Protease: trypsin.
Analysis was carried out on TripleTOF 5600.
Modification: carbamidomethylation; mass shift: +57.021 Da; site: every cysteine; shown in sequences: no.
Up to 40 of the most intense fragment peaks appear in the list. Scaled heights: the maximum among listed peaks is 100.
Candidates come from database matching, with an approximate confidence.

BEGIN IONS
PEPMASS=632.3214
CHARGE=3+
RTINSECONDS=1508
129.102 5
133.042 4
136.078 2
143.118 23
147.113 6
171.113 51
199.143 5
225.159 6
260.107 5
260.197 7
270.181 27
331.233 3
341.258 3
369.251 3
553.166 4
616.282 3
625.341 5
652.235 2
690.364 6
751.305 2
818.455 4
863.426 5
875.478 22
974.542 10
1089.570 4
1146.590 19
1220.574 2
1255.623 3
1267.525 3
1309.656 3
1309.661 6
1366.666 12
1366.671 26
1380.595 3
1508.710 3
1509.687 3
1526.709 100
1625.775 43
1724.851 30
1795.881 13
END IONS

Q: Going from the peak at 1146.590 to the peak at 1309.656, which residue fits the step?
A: A difference of 163.066 is observed; it matches tyrosine (Y), residue mass 163.063.

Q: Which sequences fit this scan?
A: VAVVCGYGDVGKGCAAALK, 99%

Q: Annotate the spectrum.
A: 1526.709 [y15]; 171.113 [b2]; 1625.775 [y16]; 1724.851 [y17]; 270.181 [b3]; 1366.671 [y14]; 143.118 [a2]; 875.478 [y9]; 1146.590 [y12]; 1795.881 [y18]; 974.542 [y10]; 260.197 [y2]; 690.364 [y7]; 147.113 [y1]; 129.102 [y1-H2O]; 260.107 [internal-VC]; 199.143 [internal-VV]; 1089.570 [y11]; 818.455 [y8]; 133.042 [Imm-C(cam)]; 1508.710 [y15-H2O]; 331.233 [y3]; 1509.687 [y15-NH3]; 369.251 [b4]; 1309.656 [y13]; 136.078 [Imm-Y]

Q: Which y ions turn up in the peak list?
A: y1, y2, y3, y7, y8, y9, y10, y11, y12, y13, y14, y15, y16, y17 and y18.

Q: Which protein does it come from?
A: Adenosylhomocysteinase (E5676_scaffold275G00860, A0A5D3DDB7), residues 264 to 282.

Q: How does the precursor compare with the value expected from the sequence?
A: The error is -0.9 ppm, given a calculated m/z of 632.3220.